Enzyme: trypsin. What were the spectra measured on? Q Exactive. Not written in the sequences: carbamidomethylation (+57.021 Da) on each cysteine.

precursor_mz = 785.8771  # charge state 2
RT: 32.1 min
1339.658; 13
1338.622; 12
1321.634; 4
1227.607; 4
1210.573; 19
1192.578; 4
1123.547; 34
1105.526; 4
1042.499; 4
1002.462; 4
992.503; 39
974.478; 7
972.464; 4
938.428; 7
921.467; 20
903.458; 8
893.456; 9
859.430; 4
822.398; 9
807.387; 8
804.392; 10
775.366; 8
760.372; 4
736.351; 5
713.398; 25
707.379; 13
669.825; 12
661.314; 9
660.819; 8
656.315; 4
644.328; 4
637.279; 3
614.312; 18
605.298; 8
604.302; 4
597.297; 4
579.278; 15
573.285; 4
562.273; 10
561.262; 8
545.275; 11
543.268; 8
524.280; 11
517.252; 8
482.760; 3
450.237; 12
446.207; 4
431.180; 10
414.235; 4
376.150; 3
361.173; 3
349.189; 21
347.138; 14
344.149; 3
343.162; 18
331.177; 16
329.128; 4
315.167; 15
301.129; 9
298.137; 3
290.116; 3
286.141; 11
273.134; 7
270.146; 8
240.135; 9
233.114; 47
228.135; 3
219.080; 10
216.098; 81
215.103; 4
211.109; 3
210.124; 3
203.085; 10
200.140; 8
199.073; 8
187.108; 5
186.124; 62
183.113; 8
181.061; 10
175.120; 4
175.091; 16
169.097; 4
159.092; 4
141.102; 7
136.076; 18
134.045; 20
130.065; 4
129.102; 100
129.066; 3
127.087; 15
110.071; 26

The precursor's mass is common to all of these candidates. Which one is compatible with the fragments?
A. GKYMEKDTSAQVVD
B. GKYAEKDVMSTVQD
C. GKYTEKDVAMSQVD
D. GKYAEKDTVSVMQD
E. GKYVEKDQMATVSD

Selected: C, GKYTEKDVAMSQVD.

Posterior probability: 0.99
Peaks accounted for:
- 134.05: y1
- 136.08: immonium Y
- 169.10: b2-NH3
- 175.09: internal AM-CO
- 186.12: b2
- 200.14: internal QV-CO
- 203.09: internal AM
- 215.10: y2-H2O
- 216.10: internal SQ
- 219.08: internal MS
- 228.14: internal QV
- 233.11: y2
- 286.14: internal DVA
- 290.12: internal AMS
- 315.17: internal SQV
- 329.13: internal MSQ-H2O
- 331.18: b3-H2O
- 343.16: y3-H2O
- 344.15: y3-NH3
- 347.14: internal MSQ
- 349.19: b3
- 361.17: y3
- 414.24: internal KDVA
- 431.18: y4-NH3
- 446.21: internal MSQV
- 450.24: b4
- 561.26: y10^2
- 562.27: b10^2
- 579.28: b5
- 660.82: b12-H2O^2
- 661.31: b12-NH3^2
- 669.83: b12^2
- 707.38: b6
- 804.39: b7-H2O
- 822.40: b7
- 903.46: b8-H2O
- 921.47: b8
- 992.50: b9
- 1105.53: b10-H2O
- 1123.55: b10
- 1192.58: b11-H2O
- 1210.57: b11
- 1321.63: b12-NH3
- 1338.62: b12